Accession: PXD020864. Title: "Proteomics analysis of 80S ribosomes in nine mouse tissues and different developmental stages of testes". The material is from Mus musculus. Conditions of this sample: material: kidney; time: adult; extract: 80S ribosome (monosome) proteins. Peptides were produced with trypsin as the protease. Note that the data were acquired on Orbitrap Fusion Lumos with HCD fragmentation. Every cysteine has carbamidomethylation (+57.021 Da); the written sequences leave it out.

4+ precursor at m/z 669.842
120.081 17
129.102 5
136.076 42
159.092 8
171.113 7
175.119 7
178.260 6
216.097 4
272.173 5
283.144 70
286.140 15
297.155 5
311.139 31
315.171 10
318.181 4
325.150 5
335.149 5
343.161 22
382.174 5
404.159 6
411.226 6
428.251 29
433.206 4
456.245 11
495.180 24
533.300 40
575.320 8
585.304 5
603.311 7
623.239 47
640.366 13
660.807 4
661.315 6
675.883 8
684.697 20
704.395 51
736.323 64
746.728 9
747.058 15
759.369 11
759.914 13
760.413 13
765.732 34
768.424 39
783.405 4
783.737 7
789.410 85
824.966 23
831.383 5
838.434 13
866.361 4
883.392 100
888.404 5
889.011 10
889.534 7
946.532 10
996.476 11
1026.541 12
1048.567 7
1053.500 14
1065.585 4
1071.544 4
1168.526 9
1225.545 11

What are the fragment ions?
120.08 imm(F); 136.08 imm(Y); 159.09 imm(W); 175.12 y1; 283.14 a2; 311.14 b2; 382.17 b3; 404.16 internal-CDK; 533.30 y9^2+; 640.37 y11^2+; 675.88 y12^2+; 684.70 y18^3+; 704.40 y13^2+; 746.73 y19^3+; 747.06 y19^3+ iso1; 759.91 y14-NH3^2+; 760.41 y14-NH3^2+ iso1; 765.73 y20^3+; 768.42 y14^2+; 789.41 y21^3+; 824.97 y15^2+; 838.43 y22^3+; 889.01 y16^2+; 946.53 y17^2+; 1026.54 y18^2+; 1048.57 y9-NH3; 1065.59 y9

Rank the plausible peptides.
- YFAGWCDKIQGATIPINQARPNR | near certain, 99%
Apparently also in the isolation window: LGDGLFLQCCR (2+), giving 171.11 b2; 286.14 b3; 335.15 y2; 343.16 b4; 456.25 b5; 495.18 y3; 603.31 b6; 623.24 y4; 736.32 y5; 883.39 y6; 996.48 y7; 1053.50 y8; 1168.53 y9; 1225.55 y10